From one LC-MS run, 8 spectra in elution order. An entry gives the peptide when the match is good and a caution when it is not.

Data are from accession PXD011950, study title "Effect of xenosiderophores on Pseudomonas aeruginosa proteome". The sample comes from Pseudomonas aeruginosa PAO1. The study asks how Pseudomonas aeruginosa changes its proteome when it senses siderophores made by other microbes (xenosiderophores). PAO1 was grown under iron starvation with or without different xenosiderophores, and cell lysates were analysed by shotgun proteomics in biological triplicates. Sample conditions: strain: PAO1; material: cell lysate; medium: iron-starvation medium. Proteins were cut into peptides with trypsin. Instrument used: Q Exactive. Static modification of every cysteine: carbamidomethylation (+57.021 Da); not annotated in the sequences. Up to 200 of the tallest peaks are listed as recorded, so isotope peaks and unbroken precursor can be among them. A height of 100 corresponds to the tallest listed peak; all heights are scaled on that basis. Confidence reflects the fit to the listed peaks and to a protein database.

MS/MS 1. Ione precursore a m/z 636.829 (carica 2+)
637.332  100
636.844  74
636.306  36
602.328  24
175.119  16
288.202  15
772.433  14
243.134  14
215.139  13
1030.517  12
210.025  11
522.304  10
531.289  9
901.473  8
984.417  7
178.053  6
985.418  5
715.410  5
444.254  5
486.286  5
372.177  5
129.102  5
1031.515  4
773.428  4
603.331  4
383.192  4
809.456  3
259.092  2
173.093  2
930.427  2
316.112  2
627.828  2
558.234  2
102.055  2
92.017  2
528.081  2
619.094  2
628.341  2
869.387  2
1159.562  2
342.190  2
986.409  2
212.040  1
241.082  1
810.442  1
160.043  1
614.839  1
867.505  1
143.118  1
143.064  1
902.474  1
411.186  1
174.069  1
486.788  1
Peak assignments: 602.328 is y6, 175.119 is y1, 772.433 is y8, 243.134 is b2, 215.139 is a2, 1030.517 is y10, 531.289 is y5, 901.473 is y9, 715.410 is y7, 444.254 is y4, 372.177 is b3, 1031.515 is y10 M+1, 603.331 is y6 M+1, 259.092 is EE internal, 173.093 is TA internal, 316.112 is EEG internal, 102.055 is immonium E, 1159.562 is y11, 241.082 is EE-H2O internal, 902.474 is y9 M+1
Possible peptides:
- LEEEGIASPTAR (good)
Intensity explained: 31%
Cleavages seen: 9 of 11
Protein match: UDP-N-acetylenolpyruvoylglucosamine reductase (murB, Q9HZM7)
Organism: Pseudomonas aeruginosa
Order not fixed by the main ion series: P9-A11

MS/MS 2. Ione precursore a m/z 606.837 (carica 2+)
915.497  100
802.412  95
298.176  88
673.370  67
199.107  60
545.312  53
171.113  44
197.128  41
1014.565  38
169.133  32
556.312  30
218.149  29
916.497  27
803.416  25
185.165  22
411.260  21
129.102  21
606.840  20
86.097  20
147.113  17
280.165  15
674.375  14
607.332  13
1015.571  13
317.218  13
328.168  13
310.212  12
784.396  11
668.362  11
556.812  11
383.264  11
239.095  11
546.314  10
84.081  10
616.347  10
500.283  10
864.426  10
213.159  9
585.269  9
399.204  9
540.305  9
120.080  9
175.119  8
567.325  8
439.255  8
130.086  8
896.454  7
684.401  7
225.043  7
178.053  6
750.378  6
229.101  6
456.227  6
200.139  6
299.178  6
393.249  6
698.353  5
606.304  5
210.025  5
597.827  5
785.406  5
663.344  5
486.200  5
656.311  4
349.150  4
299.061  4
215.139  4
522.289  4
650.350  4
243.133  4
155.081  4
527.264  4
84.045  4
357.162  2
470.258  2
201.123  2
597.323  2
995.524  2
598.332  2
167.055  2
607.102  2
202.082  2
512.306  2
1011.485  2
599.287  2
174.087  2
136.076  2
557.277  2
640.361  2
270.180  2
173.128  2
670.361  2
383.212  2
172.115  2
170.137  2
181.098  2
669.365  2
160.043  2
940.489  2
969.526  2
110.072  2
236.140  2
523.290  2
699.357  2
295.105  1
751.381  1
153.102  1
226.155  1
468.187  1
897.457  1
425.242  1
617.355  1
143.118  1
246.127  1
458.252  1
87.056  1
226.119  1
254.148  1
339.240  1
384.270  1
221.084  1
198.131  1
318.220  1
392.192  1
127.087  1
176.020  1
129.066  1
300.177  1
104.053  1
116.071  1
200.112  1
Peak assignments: 915.497 is y9, 802.412 is y8, 298.176 is b3, 673.370 is y7, 199.107 is b2, 545.312 is y5, 171.113 is a2, 197.128 is PV internal, 1014.565 is y10, 169.133 is PV-CO internal, 556.312 is y11^2, 218.149 is y2, 916.497 is y9 M+1, 803.416 is y8 M+1, 185.165 is VI-CO internal, 411.260 is b4, 129.102 is y1-H2O, 606.840 is precursor^2, 86.097 is immonium L/I, 147.113 is y1, 280.165 is b3-H2O, 674.375 is y7 M+1, 1015.571 is y10 M+1, 317.218 is y3, 328.168 is PMV internal, 310.212 is PVI internal, 784.396 is y8-H2O, 668.362 is b7, 556.812 is y11^2 M+1, 383.264 is a4, 546.314 is y5 M+1, 84.081 is immonium K-NH3, 616.347 is y6, 213.159 is VI internal, 399.204 is APMV internal, 540.305 is b5, 439.255 is PVIE internal, 130.086 is y1-NH3, 896.454 is b9, 229.101 is PM internal, 200.139 is y2-H2O, 299.178 is b3 M+1, 393.249 is b4-H2O, 597.827 is precursor-H2O^2, 785.406 is y8-H2O M+1, 215.139 is IE-CO internal, 522.289 is b5-H2O, 650.350 is b7-H2O, 243.133 is IE internal, 84.045 is immonium E-H2O, 357.162 is GAPM internal, 201.123 is y2-NH3, 597.323 is b6, 995.524 is b10, 598.332 is precursor-H2O^2 M+1, 512.306 is a5, 270.180 is a3, 172.115 is a2 M+1, 170.137 is PV-CO internal M+1, 181.098 is b2-H2O, 669.365 is b7 M+1, 523.290 is b5-H2O M+1, 897.457 is b9 M+1, 617.355 is y6 M+1, 458.252 is y9^2, 226.119 is GAP internal, 384.270 is a4 M+1, 198.131 is PV internal M+1, 318.220 is y3 M+1, 129.066 is GA internal, 104.053 is immonium M, 200.112 is b2 M+1
Possible peptides:
- TPVIEGAPMVAK (firm)
Intensity explained: 84%
Cleavages seen: 10 of 11
Protein match: Tryptophan 2-monooxygenase (PA0421, Q9I692)
Organism: Pseudomonas aeruginosa
Order not fixed by the main ion series: P8-M9

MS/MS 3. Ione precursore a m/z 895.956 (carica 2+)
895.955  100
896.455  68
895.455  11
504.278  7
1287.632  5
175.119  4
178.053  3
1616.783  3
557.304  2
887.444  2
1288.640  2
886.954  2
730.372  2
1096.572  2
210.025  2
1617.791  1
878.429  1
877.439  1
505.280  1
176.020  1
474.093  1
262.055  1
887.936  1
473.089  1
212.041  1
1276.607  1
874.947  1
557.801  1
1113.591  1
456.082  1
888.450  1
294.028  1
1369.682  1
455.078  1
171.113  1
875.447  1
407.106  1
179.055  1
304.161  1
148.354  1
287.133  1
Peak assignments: 895.955 is precursor^2, 896.455 is precursor^2 M+1, 504.278 is y4, 1287.632 is b12, 175.119 is y1, 1616.783 is b15, 557.304 is y9^2, 887.444 is precursor-NH3^2, 1288.640 is b12 M+1, 886.954 is precursor-H2O^2, 1096.572 is y9-NH3, 1617.791 is b15 M+1, 505.280 is y4 M+1, 557.801 is y9^2 M+1, 1113.591 is y9, 171.113 is b2, 304.161 is y2, 287.133 is y2-NH3
Possible peptides:
- VAFSGSEPIRQDSLER (good)
Intensity explained: 88%
Cleavages seen: 5 of 15
Protein match: PvdL (pvdL, Q9I157)
Organism: Pseudomonas aeruginosa
Order not fixed by the main ion series: V1-A2, F3-E7, P8-D12, S13-L14

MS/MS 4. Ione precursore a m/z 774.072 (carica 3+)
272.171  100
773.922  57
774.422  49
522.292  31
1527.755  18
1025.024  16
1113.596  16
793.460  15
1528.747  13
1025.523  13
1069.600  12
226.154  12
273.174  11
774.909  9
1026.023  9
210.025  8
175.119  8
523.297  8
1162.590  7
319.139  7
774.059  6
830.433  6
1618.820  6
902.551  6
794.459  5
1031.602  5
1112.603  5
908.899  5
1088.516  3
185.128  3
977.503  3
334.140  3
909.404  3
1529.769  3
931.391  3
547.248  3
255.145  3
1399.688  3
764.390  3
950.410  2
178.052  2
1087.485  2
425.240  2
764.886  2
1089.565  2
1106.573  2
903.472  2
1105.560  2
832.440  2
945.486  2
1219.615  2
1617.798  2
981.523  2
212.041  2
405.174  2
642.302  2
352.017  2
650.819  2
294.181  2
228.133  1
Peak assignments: 272.171 is y2, 522.292 is PPVLD internal, 1527.755 is b14, 1025.024 is b19^2, 793.460 is y7, 1528.747 is b14 M+1, 1025.523 is b19^2 M+1, 273.174 is y2 M+1, 1026.023 is b19^2 M+2, 175.119 is y1, 523.297 is PPVLD internal M+1, 319.139 is b3, 794.459 is y7 M+1, 547.248 is b5, 255.145 is y2-NH3, 1399.688 is b13, 764.390 is b14^2, 425.240 is PVLD internal, 764.886 is b14^2 M+1, 642.302 is b12-NH3^2, 650.819 is b12^2, 294.181 is PPV internal, 228.133 is NL internal
Possible peptides:
- FGNLDAAKRDPDVQPPVLDPR (good)
Intensity explained: 51%
Cleavages seen: 7 of 20
Protein match: Carboxypeptidase regulatory-like domain-containing protein (PA1324, Q9I420)
Organism: Pseudomonas aeruginosa
Order not fixed by the main ion series: F1-N3, L4-D5, A6-D12, P15-D19

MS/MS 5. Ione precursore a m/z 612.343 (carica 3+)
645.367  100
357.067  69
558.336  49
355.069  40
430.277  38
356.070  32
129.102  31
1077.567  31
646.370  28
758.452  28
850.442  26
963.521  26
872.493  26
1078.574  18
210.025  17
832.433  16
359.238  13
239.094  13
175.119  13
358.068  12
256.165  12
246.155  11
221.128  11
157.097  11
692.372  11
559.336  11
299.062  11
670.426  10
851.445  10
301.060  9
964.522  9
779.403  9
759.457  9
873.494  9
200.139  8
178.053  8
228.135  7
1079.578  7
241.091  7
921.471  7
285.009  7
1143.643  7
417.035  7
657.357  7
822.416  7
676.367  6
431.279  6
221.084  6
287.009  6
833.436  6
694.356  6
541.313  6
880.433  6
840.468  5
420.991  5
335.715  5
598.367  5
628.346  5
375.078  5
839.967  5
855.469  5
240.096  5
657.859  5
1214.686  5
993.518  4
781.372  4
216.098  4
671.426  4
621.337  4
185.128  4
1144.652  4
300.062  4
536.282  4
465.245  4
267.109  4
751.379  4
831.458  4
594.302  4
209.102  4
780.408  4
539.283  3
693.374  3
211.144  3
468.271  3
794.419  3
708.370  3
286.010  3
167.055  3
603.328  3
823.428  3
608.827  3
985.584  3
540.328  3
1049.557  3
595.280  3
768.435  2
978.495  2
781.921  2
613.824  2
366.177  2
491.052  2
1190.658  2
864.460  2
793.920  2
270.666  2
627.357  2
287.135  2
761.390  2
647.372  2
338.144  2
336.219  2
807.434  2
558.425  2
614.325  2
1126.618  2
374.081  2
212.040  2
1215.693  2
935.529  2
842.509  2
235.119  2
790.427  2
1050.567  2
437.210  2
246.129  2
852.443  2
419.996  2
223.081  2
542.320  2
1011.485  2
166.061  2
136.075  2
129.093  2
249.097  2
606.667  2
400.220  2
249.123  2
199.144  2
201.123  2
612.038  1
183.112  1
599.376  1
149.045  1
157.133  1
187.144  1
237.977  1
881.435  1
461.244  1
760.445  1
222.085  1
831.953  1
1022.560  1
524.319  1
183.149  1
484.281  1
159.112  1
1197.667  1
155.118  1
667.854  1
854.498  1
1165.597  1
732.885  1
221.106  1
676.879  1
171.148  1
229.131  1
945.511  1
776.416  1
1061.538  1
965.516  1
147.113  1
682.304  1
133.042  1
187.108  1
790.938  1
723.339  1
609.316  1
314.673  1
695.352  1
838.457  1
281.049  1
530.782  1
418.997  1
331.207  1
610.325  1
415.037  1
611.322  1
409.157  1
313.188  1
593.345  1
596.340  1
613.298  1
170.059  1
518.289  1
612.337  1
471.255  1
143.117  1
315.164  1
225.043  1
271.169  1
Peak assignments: 645.367 is y6, 558.336 is y5, 430.277 is y4, 129.102 is a2, 1077.567 is b11, 646.370 is y6 M+1, 758.452 is y7, 850.442 is b9, 963.521 is b10, 872.493 is y8, 1078.574 is b11 M+1, 832.433 is b9-H2O, 359.238 is y3, 175.119 is y1, 256.165 is b3, 246.155 is y2, 157.097 is b2, 692.372 is b7, 559.336 is y5 M+1, 851.445 is b9 M+1, 964.522 is b10 M+1, 779.403 is b8, 759.457 is y7 M+1, 873.494 is y8 M+1, 200.139 is LN-CO internal, 228.135 is LN internal, 1079.578 is b11 M+2, 1143.643 is y11, 431.279 is y4 M+1, 833.436 is b9-H2O M+1, 541.313 is y5-NH3, 840.468 is y16^2 M+1, 628.346 is y6-NH3, 839.967 is y16^2, 855.469 is y8-NH3, 1214.686 is y12, 216.098 is SQ internal, 621.337 is b6, 185.128 is AL internal, 1144.652 is y11 M+1, 465.245 is VVEH internal, 267.109 is EH internal, 831.458 is y16-NH3^2, 209.102 is HA internal, 780.408 is b8 M+1, 539.283 is b11^2, 693.374 is b7 M+1, 603.328 is b6-H2O, 985.584 is y9, 781.921 is y15-NH3^2, 366.177 is VEH internal, 1190.658 is b12, 627.357 is y6-H2O, 287.135 is SQA internal, 761.390 is b8-H2O, 647.372 is y6 M+2, 338.144 is EHA internal, 1126.618 is y11-NH3, 1215.693 is y12 M+1, 935.529 is a10, 790.427 is y15^2, 437.210 is VEHA internal, 852.443 is b9 M+2, 542.320 is y5-NH3 M+1, 249.097 is EH-H2O internal, 606.667 is precursor-NH3^3, 400.220 is LSQA internal, 199.144 is VV internal, 201.123 is LS internal, 183.112 is LS-H2O internal, 157.133 is AL-CO internal, 831.953 is y16-NH3^2 M+1, 484.281 is b5, 1197.667 is y12-NH3, 667.854 is y13-NH3^2, 171.148 is VV-CO internal, 229.131 is y2-NH3, 945.511 is b10-H2O, 314.673 is y6-NH3^2, 313.188 is QAL internal, 612.337 is precursor^3, 315.164 is NLS internal
Possible peptides:
- GVVVEHASALNLSQALAR (firm)
Intensity explained: 59%
Cleavages seen: 15 of 17
Protein match: AMB antimetabolite synthetase AmbE (ambE, Q9I1H3)
Organism: Pseudomonas aeruginosa
Order not fixed by the main ion series: G1-V2, V4-E5

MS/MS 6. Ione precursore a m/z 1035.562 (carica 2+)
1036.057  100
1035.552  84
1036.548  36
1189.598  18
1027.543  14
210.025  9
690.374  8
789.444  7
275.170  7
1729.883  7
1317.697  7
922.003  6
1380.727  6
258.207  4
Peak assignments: 1036.057 is precursor^2 M+1, 1035.552 is precursor^2, 1189.598 is y13, 690.374 is y8, 789.444 is y9, 275.170 is y3, 1729.883 is y18, 1317.697 is y14, 922.003 is y19^2, 1380.727 is b13
Possible peptides:
- NLLGNLQKGDEVVTSGGIAGK (good)
Intensity explained: 80%
Cleavages seen: 7 of 20
Protein match: Sec translocon accessory complex subunit YajC (PA3822, Q9HXI0)
Organism: Pseudomonas aeruginosa
Order not fixed by the main ion series: N1-L2, G4-Q7, G9-V12, T14-I18, A19-K21

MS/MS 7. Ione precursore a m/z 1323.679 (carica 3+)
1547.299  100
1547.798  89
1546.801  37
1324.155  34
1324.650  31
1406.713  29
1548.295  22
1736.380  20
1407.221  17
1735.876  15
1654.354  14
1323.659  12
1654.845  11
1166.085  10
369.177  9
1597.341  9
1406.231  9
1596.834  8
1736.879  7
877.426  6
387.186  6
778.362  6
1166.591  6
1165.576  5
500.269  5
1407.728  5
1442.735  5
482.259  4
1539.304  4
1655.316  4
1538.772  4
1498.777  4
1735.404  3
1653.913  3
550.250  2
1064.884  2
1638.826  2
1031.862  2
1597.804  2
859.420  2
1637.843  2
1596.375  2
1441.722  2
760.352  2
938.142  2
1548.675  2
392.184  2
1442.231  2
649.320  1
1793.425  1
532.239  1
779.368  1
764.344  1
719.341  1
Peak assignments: 1547.299 is y30^2 M+1, 1547.798 is y30^2 M+2, 1546.801 is y30^2, 1548.295 is y30^2 M+3, 1166.085 is y22^2 M+1, 369.177 is b4-H2O, 1406.231 is y27^2, 877.426 is b8, 387.186 is b4, 778.362 is b7, 1166.591 is y22^2 M+2, 1165.576 is y22^2, 500.269 is b5, 1442.735 is y28^2 M+2, 482.259 is b5-H2O, 1735.404 is y33^2, 859.420 is b8-H2O, 1637.843 is y15, 1441.722 is y28^2, 760.352 is b7-H2O, 392.184 is IYD internal, 1442.231 is y28^2 M+1, 779.368 is b7 M+1
Possible peptides:
- EVSAIYDVPLAPVAVDAVAAQHDETRPVELAAPAACPR (tentative)

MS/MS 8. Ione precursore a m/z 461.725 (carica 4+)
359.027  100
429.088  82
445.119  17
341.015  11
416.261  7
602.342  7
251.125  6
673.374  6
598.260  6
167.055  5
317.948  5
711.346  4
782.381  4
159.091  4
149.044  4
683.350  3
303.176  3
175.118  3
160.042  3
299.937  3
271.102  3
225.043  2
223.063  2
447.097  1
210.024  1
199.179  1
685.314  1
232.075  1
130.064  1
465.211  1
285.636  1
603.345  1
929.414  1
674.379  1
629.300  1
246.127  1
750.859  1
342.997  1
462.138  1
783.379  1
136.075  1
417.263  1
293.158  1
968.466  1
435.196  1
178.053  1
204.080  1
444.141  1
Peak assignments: 271.102 is y2, 685.314 is y12-NH3^2, 232.075 is b2, 465.211 is y8^2, 929.414 is y8, 629.300 is y11^2, 204.080 is a2
Possible peptides:
- ACLLENTLHAAEHLHD (good)
Intensity explained: 3%
Cleavages seen: 4 of 15
Protein match: Bifunctional protein FolD (folD, Q9I2U6)
Organism: Pseudomonas aeruginosa
Order not fixed by the main ion series: A1-C2, L3-E5, N6-L8, H9-L14, H15-D16